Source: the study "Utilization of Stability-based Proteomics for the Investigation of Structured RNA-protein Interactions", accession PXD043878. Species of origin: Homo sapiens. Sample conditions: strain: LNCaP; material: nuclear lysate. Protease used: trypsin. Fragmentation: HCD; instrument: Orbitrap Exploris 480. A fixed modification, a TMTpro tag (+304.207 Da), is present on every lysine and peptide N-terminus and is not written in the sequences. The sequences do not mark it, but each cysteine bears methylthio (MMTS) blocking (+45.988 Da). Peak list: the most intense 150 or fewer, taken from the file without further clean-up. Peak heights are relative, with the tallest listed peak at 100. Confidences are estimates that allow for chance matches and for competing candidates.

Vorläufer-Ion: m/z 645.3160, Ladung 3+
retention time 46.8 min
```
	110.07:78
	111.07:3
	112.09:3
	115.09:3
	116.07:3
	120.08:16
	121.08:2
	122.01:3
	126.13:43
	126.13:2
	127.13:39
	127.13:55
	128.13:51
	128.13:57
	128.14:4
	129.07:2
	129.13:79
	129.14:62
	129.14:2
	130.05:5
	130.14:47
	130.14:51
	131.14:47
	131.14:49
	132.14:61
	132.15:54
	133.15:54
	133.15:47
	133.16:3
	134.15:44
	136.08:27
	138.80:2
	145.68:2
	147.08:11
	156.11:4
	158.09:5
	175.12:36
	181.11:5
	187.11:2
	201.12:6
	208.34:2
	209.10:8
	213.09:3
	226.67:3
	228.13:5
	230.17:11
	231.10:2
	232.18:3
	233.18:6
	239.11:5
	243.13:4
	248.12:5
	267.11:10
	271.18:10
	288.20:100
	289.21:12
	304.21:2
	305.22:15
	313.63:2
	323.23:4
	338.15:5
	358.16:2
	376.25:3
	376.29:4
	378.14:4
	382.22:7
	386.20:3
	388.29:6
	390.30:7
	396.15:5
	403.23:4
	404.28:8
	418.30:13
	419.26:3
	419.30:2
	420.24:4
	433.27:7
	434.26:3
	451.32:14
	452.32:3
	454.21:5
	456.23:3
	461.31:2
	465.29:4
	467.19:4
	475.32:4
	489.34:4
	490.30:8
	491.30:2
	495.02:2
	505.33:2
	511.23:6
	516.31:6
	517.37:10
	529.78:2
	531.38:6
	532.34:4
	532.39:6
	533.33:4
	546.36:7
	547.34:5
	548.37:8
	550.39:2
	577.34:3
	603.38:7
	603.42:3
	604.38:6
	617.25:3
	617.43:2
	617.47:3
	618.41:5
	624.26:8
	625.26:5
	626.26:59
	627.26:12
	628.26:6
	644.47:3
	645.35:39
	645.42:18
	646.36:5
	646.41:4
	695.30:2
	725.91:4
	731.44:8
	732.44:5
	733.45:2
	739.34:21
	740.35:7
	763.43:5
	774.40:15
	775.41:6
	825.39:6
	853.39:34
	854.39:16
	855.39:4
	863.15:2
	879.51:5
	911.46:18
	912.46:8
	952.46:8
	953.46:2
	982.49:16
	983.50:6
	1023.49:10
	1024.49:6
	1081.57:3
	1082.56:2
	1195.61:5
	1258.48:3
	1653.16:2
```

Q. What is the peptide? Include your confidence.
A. CGDLNVAHEEIDLR
Estimated confidence: 99%

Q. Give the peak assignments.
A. 110.07 = immonium H, 111.07 = immonium H M+1, 112.09 = immonium R-NH3, 126.13 = reporter, 126.13 = reporter, 127.13 = reporter, 127.13 = reporter, 128.13 = reporter, 128.13 = reporter, 128.14 = reporter, 129.13 = reporter, 129.14 = reporter, 129.14 = reporter, 130.14 = reporter, 130.14 = reporter, 131.14 = reporter, 131.14 = reporter, 132.14 = reporter, 132.15 = reporter, 133.15 = reporter, 133.15 = reporter, 133.16 = reporter, 134.15 = reporter, 158.09 = y1-NH3, 175.12 = y1, 181.11 = int. AH-CO, 209.10 = int. AH, 228.13 = int. LN, 239.11 = int. HE-CO, 243.13 = int. EI, 267.11 = int. HE, 271.18 = y2-NH3, 288.20 = y2, 289.21 = y2 M+1, 305.22 = tag ion, 338.15 = int. AHE, 358.16 = int. EID, 378.14 = int. HEE-H2O, 386.20 = y3-NH3, 396.15 = int. HEE, 403.23 = y3, 454.21 = b1, 456.23 = y7^2, 467.19 = int. AHEE, 511.23 = b2, 516.31 = y4, 626.26 = b3, 627.26 = b3 M+1, 739.34 = b4, 740.35 = b4 M+1, 774.40 = y6, 775.41 = y6 M+1, 825.39 = a5, 853.39 = b5, 854.39 = b5 M+1, 855.39 = b5 M+2, 911.46 = y7, 912.46 = y7 M+1, 952.46 = b6, 953.46 = b6 M+1, 982.49 = y8, 983.50 = y8 M+1, 1023.49 = b7, 1024.49 = b7 M+1, 1081.57 = y9, 1195.61 = y10

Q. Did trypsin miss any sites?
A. Zero.